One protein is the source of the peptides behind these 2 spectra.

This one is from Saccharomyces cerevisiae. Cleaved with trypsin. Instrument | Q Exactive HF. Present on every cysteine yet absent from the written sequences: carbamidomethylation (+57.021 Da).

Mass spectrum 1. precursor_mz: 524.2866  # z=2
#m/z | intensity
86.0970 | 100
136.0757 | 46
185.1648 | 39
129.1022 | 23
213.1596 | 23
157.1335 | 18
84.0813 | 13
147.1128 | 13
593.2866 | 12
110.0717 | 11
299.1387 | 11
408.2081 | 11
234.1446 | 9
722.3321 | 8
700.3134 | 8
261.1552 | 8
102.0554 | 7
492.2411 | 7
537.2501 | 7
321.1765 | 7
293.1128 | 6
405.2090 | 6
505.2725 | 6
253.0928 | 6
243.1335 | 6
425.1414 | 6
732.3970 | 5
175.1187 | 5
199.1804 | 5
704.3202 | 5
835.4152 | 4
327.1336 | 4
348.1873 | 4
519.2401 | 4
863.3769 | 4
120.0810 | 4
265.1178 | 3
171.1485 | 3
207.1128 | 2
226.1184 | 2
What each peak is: 86.0970 (imm L/I) | 185.1648 (a2) | 129.1022 (y1-H2O) | 213.1596 (b2) | 84.0813 (imm K-NH3) | 147.1128 (y1) | 593.2866 (y6) | 722.3321 (y7) | 261.1552 (y2) | 102.0554 (imm E) | 492.2411 (y5) | 405.2090 (y4) | 243.1335 (int. IE) | 704.3202 (y7-H2O) | 835.4152 (y8) | 348.1873 (y3)
Possible peptides:
#1 VLIETSGSNK (secure, 99%)

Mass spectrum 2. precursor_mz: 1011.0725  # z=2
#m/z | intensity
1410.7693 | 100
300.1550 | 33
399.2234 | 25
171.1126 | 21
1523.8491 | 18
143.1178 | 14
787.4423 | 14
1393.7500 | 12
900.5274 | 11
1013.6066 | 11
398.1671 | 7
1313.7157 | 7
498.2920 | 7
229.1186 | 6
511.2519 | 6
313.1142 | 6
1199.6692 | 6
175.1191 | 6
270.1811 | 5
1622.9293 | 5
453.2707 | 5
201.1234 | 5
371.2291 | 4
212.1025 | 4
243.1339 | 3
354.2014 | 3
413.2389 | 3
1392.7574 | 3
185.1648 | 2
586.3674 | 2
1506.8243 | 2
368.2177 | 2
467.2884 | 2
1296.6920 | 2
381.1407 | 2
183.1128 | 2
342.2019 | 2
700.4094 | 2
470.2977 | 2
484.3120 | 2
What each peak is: 1410.7693 (y13) | 300.1550 (b3) | 399.2234 (b4) | 171.1126 (b2) | 1523.8491 (y14) | 143.1178 (a2) | 787.4423 (y7) | 1393.7500 (y13-NH3) | 900.5274 (y8) | 1013.6066 (y9) | 398.1671 (int. PNGE) | 1313.7157 (y12) | 498.2920 (b5) | 229.1186 (int. EV) | 511.2519 (int. PNGEI) | 1199.6692 (y11) | 175.1191 (y1) | 1622.9293 (y15) | 201.1234 (int. IS) | 371.2291 (a4) | 212.1025 (int. PN) | 243.1339 (int. LE) | 413.2389 (int. GEII) | 1392.7574 (y13-H2O) | 586.3674 (y5) | 1506.8243 (y14-NH3) | 1296.6920 (y12-NH3) | 183.1128 (int. IS-H2O) | 342.2019 (int. LEV) | 700.4094 (y6) | 470.2977 (a5)
Possible peptides:
#1 GLEVVLPNGEIISNINALR (secure, 99%)

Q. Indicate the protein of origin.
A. D-2-hydroxyglutarate--pyruvate transhydrogenase DLD3 (DLD3, P39976).

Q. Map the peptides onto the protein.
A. GLEVVLPNGEIISNINALR (193-211), VLIETSGSNK (308-317).

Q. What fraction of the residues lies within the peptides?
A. 29 of 496 residues covered (6%).